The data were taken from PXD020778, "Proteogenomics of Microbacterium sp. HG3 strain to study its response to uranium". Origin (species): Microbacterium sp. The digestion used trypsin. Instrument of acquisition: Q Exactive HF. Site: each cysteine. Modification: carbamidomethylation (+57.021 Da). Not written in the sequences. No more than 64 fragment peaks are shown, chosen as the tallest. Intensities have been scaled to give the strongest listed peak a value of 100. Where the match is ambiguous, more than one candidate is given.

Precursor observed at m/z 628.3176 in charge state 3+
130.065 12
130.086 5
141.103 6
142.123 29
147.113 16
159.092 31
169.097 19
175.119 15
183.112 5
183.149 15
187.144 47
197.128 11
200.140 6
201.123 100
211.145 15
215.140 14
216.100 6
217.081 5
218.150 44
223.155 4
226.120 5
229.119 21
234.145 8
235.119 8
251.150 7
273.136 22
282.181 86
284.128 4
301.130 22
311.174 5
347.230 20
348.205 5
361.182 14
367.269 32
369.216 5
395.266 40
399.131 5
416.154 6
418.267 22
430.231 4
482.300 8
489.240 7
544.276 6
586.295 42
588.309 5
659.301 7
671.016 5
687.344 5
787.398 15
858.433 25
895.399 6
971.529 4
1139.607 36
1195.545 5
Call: ITNWNDPAIAKDNPDAK (99%)
Elemental formula: C82H127N23O28
Precursor error: +4.7 ppm
Bonds covered: 10 of 16
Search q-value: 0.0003
Order not fixed by the main ion series: I1-T2, N3-D6, P7-A8, P14-D15
Peak identities: y1-NH3 = 130.086 | int(PA-CO) = 141.103 | y1 = 147.113 | Imm-W = 159.092 | int(PA) = 169.097 | a2 = 187.144 | b2-H2O = 197.128 | y2-H2O = 200.140 | y2-NH3 = 201.123 | b2 = 215.140 | int(TN) = 216.100 | y2 = 218.150 | int(NW-CO) = 273.136 | int(PAI) = 282.181 | int(NW) = 301.130 | b3-H2O = 311.174 | int(WND) = 416.154 | y4 = 430.231 | y5 = 544.276 | y6 = 659.301 | y7 = 787.398 | y8 = 858.433 | b8-NH3 = 895.399 | y9 = 971.529 | y11 = 1139.607
Probable second peptide in the scan: DIAPHLTTDDDTPQGER/3 at m/z 627.63, with y1 = 175.119 | b2 = 229.119 | y3 = 361.182 | y4 = 489.240 | y5 = 586.295 | y6 = 687.344